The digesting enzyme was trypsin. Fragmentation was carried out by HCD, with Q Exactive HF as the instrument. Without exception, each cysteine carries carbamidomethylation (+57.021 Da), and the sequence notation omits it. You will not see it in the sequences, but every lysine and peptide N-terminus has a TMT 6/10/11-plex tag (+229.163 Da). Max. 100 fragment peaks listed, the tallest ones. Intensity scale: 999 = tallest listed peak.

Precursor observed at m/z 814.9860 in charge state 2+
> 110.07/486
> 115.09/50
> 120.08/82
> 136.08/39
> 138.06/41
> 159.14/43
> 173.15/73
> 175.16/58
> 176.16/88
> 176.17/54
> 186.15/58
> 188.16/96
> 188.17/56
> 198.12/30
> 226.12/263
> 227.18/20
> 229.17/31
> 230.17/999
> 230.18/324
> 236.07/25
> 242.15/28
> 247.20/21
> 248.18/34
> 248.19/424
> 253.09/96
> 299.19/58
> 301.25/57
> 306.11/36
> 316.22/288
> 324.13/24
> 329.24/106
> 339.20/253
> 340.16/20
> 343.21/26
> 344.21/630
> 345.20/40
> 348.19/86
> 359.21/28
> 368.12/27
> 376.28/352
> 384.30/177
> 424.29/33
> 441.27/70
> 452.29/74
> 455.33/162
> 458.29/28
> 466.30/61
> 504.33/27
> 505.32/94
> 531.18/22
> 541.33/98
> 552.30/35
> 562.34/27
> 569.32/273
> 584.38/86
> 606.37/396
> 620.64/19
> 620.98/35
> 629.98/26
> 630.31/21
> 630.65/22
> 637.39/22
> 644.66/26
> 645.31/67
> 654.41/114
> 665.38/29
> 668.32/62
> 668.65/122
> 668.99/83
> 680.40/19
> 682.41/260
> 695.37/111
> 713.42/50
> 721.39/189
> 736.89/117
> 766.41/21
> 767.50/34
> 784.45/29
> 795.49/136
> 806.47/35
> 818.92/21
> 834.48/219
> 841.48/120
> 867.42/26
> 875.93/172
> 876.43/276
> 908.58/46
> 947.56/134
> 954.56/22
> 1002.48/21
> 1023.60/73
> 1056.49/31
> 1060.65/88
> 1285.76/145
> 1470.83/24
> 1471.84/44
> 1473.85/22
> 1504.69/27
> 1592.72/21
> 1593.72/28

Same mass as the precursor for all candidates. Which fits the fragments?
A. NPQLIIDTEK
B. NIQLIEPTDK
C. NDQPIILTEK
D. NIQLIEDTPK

Answer: A

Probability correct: 99%
Peak assignments: tag ion at 230.17, a1 at 316.22, internal-PQL at 339.20, b1 at 344.21, y1 at 376.28, b2 at 441.27, internal-PQLI at 452.29, y2 at 505.32, a3 at 541.33, b3-NH3 at 552.30, b3 at 569.32, y3 at 606.37, a4 at 654.41, b4-NH3 at 665.38, internal-PQLIID at 680.40, b4 at 682.41, y4 at 721.39, a5 at 767.50, b5 at 795.49, p-NH3(2+) at 806.47, y5 at 834.48, b6 at 908.58, y6 at 947.56, b7 at 1023.60, y7 at 1060.65, y9 at 1285.76